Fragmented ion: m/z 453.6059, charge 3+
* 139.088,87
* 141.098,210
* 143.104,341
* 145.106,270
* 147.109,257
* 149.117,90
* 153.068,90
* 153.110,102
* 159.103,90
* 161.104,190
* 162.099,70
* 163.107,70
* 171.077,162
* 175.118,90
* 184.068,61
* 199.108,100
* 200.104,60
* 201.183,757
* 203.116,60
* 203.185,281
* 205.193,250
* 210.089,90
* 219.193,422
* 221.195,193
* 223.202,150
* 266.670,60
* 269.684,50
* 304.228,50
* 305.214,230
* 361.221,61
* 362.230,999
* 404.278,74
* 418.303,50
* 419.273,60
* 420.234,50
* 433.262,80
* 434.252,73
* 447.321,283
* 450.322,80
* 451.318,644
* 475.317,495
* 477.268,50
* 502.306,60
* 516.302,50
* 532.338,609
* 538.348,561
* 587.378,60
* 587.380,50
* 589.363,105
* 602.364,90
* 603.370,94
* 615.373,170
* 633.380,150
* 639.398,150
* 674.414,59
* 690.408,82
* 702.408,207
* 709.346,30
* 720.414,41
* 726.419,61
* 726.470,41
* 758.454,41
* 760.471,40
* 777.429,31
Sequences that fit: {"[+304.2054]-GLGTSTSK[+304.2054]": "near certain, 99%"}
Calculated monoisotopic mass: 1357.8027 Da; Precursor error: -5.0 ppm; Explained intensity: 43%; Taxon: Homo sapiens; Neutral mass: 1357.796 Da; Order not shown by the fragments: none
Labelled peaks: 451.318 is y1, 538.348 is y2, 269.684 is y2(2+), 639.398 is y3, 726.419 is y4, 362.230 is b1, 475.317 is b2, 532.338 is b3, 633.380 is b4, 720.414 is b5, 615.373 is b4-H2O, 702.408 is b5-H2O, 447.321 is a2, 305.214 is intact tag

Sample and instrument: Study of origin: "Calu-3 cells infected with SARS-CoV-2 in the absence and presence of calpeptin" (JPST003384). The biological material was derived from Homo sapiens. Conditions of this sample: strain: Calu-3; material: cells. The sample was digested using trypsin. Measured on TripleTOF 5600.